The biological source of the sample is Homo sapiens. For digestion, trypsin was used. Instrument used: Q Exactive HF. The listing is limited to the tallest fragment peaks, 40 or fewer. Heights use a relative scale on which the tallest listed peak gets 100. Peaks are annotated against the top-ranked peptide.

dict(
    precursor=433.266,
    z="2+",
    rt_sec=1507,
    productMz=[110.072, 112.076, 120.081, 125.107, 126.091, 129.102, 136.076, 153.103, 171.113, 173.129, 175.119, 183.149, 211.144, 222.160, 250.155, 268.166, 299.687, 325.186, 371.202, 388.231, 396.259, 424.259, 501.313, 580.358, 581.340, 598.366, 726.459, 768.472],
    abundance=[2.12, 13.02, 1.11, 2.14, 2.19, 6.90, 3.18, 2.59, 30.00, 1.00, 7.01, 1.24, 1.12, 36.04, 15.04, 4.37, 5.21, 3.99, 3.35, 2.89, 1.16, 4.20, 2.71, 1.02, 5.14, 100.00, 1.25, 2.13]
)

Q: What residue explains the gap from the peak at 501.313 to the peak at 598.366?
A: That is a gap of 97.053, so it matches proline (P) (residue mass 97.053).

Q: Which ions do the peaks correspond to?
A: y1 175.12; y3 388.23; y4 501.31; y5 598.37; y5(2+) 299.69; y6 726.46; b2 268.17; y3-NH3 371.20; y5-NH3 581.34; b2-H2O 250.16; a1 112.08; precursor-H2O(2+) 424.26; internal-PI-CO 183.15; internal-PI 211.14; internal-PIN 325.19

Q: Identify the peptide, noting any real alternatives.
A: [Acetyl]-PKPINVR [near certain, 99%]

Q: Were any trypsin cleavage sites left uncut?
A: The peptide contains none.

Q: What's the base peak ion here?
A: That's y5 at m/z 598.366, in other words the last 5 residues (PINVR), charge 1+.